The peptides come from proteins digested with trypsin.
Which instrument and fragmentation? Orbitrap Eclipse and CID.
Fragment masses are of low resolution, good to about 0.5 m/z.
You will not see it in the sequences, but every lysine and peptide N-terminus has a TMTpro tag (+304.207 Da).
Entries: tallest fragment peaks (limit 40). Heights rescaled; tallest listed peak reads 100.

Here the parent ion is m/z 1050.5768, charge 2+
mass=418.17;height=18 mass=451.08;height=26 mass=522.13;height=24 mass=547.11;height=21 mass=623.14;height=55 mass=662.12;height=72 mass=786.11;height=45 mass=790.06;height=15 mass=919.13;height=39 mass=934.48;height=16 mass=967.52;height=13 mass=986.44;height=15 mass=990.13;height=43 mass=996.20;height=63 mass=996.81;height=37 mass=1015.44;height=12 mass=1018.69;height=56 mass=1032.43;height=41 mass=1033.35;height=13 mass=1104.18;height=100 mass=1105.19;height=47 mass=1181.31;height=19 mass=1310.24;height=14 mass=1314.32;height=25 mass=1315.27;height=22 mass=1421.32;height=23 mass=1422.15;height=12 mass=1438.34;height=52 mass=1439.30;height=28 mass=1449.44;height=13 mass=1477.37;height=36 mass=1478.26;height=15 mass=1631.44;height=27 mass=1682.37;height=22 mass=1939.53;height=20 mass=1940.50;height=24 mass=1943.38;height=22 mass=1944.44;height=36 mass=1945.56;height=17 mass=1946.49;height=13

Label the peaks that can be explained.
| m/z | ion |
|---|---|
| 451.08 | y1 |
| 522.13 | y2 |
| 623.14 | y3 |
| 786.11 | y4 |
| 996.20 | y6 |
| 1181.31 | y8 |
| 1310.24 | y9 |
| 1438.34 | y10 |
| 1682.37 | y12 |
| 418.17 | b1 |
| 547.11 | b2 |
| 662.12 | b3 |
| 790.06 | b4 |
| 919.13 | b5 |
| 990.13 | b6 |
| 1104.18 | b7 |
| 1314.32 | b9 |
| 1477.37 | b10 |
| 1421.32 | y10-NH3 |
| 1631.44 | b12-H2O |
| 1449.44 | a10 |
| 1105.19 | b7 isotope |
| 1315.27 | b9 isotope |
| 1422.15 | y10-NH3 isotope |
| 1439.30 | y10 isotope |
| 1478.26 | b10 isotope |

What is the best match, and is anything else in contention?
IEDQEANPLYTAK
Match confidence: 0.99

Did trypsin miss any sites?
None present.